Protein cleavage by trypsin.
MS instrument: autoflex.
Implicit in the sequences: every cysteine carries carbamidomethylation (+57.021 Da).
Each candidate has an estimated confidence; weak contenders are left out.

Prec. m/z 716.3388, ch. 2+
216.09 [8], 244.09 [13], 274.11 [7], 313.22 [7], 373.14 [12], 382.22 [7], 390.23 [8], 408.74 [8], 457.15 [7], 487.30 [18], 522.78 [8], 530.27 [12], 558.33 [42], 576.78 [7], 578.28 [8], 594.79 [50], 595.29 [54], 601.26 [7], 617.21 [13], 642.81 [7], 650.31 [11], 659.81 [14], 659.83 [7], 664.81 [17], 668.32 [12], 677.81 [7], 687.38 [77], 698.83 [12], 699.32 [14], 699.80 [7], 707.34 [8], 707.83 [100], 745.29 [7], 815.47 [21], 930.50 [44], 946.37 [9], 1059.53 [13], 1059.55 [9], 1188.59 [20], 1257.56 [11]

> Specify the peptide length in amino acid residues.
The peptide has 12 residues.

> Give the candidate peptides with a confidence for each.
NEEEDKEAAQLR
Probability correct: 0.99

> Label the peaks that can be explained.
a2 216.09; b2 244.09; b3 373.14; y4 487.30; y9^2 530.27; y5 558.33; y10^2 594.79; y10^2 13C 595.29; b5 617.21; y11-H2O^2 650.31; y6 687.38; precursor-H2O^2 707.34; precursor-NH3^2 707.83; b6 745.29; y7 815.47; y8 930.50; y9 1059.55; y10 1188.59; b11 1257.56